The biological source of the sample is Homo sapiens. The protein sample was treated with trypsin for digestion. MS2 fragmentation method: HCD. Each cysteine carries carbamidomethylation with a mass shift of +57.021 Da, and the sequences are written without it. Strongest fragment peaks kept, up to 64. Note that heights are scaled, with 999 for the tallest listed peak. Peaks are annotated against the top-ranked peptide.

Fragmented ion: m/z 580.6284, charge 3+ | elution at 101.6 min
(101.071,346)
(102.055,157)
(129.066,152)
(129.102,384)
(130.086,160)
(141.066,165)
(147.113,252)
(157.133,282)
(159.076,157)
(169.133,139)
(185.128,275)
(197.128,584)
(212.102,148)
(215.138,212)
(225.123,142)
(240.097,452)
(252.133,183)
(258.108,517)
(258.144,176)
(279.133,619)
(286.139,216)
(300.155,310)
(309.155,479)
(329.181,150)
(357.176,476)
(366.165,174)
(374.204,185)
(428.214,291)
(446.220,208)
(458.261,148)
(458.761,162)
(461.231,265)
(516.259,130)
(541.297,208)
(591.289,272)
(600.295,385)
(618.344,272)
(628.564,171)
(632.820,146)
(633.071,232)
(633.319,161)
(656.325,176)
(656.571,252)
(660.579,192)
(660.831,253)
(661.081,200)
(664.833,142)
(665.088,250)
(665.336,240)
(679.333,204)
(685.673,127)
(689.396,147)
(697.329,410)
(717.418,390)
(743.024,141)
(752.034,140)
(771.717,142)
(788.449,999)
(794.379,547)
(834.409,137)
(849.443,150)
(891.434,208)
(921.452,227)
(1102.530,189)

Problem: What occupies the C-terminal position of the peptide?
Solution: Tyrosine [Y].

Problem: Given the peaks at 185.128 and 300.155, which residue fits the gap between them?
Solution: With a residue mass of 115.027, aspartate (D) matches the gap of 115.027.

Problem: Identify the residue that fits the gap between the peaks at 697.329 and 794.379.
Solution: The residue matching the gap of 97.050 is proline (P), residue mass 97.053.

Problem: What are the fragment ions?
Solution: a(2)+ = 157.133, b(2)+ = 185.128, int. PGG = 212.102, int. PPG = 252.133, y(2)+ = 279.133, int. ADV = 286.139, b(3)+ = 300.155, int. PPGG = 309.155, int. ADVA = 357.176, y(3)+ = 366.165, y(8)++ = 446.220, int. PPPHS = 516.259, b(6)+ = 541.297, y(12)-H2O++ = 591.289, y(12)++ = 600.295, y(6)+ = 697.329, y(7)+ = 794.379, b(10)+ = 849.443, y(8)+ = 891.434, y(11)+ = 1102.530

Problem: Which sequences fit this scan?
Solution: LADVAAPPGGPPPPHSPY, probability 0.99

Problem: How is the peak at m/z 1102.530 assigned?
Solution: m/z 1102.530 is due to y(11)+, that is, the last 11 residues (PGGPPPPHSPY), charge 1+.

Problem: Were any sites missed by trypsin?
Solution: None.